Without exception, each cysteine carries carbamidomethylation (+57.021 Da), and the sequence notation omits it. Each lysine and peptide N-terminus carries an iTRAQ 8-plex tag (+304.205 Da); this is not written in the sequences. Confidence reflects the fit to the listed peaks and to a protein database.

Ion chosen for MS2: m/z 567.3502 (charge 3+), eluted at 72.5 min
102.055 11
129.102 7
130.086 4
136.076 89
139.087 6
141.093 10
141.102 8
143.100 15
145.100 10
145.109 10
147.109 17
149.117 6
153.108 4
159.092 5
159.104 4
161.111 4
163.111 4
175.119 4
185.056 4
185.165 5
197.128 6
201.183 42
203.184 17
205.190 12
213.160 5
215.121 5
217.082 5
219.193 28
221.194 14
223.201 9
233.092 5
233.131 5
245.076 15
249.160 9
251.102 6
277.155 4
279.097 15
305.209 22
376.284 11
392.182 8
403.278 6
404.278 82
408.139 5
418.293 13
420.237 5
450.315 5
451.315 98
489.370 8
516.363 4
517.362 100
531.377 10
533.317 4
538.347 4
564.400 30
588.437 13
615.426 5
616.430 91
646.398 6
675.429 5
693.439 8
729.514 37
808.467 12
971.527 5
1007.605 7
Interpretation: VLVLYDEIK - uncertain, 50%; else VLVLYDELK - uncertain, 50%
Annotation (best match): 102.06: imm. E | 136.08: imm. Y | 185.17: internal LV-CO | 213.16: internal LV | 217.08: internal DE-CO | 245.08: internal DE | 249.16: internal LY-CO | 251.10: internal YD-CO | 277.16: internal LY | 279.10: internal YD | 305.21: cleaved tag | 376.28: a1+ | 392.18: internal LYD | 404.28: b1+ | 408.14: internal YDE | 451.32: y1+ | 489.37: a2+ | 517.36: b2+ | 564.40: y2+ | 588.44: a3+ | 616.43: b3+ | 675.43: y3-H2O+ | 693.44: y3+ | 729.51: b4+ | 808.47: y4+ | 971.53: y5+ | 1007.61: b6+

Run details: The material is from Homo sapiens. Sample details: material: uterosacral ligament connective tissue. Enzyme: trypsin. The instrument in this experiment was Q Exactive.